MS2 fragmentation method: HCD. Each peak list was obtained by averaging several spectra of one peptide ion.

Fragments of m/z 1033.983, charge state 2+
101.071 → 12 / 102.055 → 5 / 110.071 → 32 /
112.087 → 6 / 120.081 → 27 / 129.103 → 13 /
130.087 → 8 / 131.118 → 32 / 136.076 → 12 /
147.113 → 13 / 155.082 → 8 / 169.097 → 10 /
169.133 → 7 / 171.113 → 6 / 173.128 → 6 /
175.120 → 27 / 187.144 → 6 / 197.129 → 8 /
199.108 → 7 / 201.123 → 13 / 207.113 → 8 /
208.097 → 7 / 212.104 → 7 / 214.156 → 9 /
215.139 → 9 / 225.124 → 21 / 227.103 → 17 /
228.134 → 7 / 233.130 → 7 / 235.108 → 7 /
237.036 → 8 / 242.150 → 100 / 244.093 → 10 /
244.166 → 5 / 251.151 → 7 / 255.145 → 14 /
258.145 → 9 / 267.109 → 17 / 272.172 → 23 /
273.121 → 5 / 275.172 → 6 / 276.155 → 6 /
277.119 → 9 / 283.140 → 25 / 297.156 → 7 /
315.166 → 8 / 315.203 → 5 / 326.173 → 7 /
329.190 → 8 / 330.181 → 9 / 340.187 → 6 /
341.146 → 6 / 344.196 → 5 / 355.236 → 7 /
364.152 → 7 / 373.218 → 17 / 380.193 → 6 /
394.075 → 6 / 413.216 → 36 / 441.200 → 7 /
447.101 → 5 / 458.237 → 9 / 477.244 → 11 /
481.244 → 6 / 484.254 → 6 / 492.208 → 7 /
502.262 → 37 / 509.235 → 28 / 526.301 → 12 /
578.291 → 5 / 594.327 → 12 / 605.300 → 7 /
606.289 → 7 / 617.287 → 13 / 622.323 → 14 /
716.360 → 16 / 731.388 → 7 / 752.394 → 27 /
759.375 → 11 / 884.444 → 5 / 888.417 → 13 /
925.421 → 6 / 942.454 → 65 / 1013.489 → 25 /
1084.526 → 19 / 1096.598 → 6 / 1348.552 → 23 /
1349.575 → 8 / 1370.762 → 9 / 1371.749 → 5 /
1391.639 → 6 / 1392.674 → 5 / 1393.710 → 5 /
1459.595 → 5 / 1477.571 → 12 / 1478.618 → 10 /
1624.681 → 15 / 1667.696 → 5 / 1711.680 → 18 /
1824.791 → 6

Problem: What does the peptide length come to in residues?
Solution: Number of residues: 17.

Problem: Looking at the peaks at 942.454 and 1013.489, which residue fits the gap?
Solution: The spacing of 71.035 matches alanine (A), whose residue mass is 71.037.

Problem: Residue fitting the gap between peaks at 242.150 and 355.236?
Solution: Between the peaks lies a gap of 113.086, matching leucine or isoleucine (L/I), for which the residue mass is 113.084.

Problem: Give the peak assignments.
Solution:
175.120 y1
272.172 y2
373.218 y3
502.262 y4
617.287 y5
716.360 y6
942.454 y8
1013.489 y9
1084.526 y10
1349.575 y11
1478.618 y12
242.150 b2
355.236 b3
255.145 y2-NH3
484.254 y4-H2O
925.421 y8-NH3
225.124 b2-NH3
214.156 a2
326.173 PEV internal
364.152 SFE internal
441.200 PEVD internal
101.071 imm(Q)
102.055 imm(E)
112.087 imm(R-NH3)
120.081 imm(F)

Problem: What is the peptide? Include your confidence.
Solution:
* LQISFEC[+162.0528]AAPEVDETPR [0.99]